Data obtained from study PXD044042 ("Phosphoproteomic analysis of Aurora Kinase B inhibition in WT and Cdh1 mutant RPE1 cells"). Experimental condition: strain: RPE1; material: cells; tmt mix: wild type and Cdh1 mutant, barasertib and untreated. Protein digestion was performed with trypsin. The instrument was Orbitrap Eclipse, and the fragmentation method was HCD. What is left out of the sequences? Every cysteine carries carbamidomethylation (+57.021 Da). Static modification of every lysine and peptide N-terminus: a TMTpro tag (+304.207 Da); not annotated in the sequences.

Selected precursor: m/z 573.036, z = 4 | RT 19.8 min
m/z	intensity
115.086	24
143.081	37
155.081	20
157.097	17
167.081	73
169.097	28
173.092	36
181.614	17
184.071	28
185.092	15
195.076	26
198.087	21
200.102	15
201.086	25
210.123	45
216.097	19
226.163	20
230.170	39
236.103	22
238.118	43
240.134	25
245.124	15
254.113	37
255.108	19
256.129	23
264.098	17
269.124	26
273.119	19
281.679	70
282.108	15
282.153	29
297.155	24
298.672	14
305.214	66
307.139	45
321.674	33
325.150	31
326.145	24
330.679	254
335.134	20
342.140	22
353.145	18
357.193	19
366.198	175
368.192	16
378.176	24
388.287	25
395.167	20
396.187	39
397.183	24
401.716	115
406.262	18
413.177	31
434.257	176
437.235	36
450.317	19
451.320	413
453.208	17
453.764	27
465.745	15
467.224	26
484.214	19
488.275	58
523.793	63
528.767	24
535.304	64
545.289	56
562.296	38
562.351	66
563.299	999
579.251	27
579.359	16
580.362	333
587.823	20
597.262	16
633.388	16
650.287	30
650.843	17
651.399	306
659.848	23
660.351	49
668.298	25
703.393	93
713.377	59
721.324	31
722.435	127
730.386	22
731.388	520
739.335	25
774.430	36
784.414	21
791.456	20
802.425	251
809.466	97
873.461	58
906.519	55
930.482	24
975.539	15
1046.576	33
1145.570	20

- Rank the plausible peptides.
  EEPAAAGSGAAS(+79.97)PSAAEK
Assignment confidence: 0.99
Alternative assignments: none close

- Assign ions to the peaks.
  563.30 -> b_2+ | 731.39 -> b_4+ | 451.32 -> y_1+ | 580.36 -> y_2+ | 651.40 -> y_3+ | 802.43 -> b_5+ | 434.26 -> b_1+ | 722.44 -> y_4+ | 809.47 -> y_5+ | 703.39 -> a_4+ | 167.08 -> internal PS-H2O | 281.68 -> y_2-H2O++ | 305.21 -> tag ion | 562.35 -> y_2-H2O+ | 535.30 -> a_2+ | 523.79 -> y_8-H3PO4++ | 713.38 -> b_4-H2O+ | 488.28 -> y_7-H3PO4++ | 873.46 -> b_6+ | 545.29 -> b_2-H2O+ | 906.52 -> y_6+ | 660.35 -> b_3+ | 238.12 -> internal PSA-H2O | 143.08 -> internal AA | 774.43 -> a_5+ | 173.09 -> internal AE-CO | 1046.58 -> y_8-H3PO4+ | 169.10 -> internal PA | 453.76 -> y_6++ | 201.09 -> internal AE | 240.13 -> internal PAA | 115.09 -> internal AA-CO | 930.48 -> b_7+ | 659.85 -> y_12-H3PO4++ | 256.13 -> internal PSA | 198.09 -> internal AGS-H2O | 784.41 -> b_5-H2O+ | 791.46 -> y_5-H2O+ | 226.16 -> y_1++ | 1145.57 -> b_10+ | 587.82 -> y_10-H3PO4++ | 273.12 -> internal AGSG | 216.10 -> internal AGS | 406.26 -> a_1+ | 157.10 -> internal PS-CO | 633.39 -> y_3-H2O+ | 368.19 -> internal PAAAG | 185.09 -> internal PS | 975.54 -> y_7-H3PO4+ | 200.10 -> internal AAG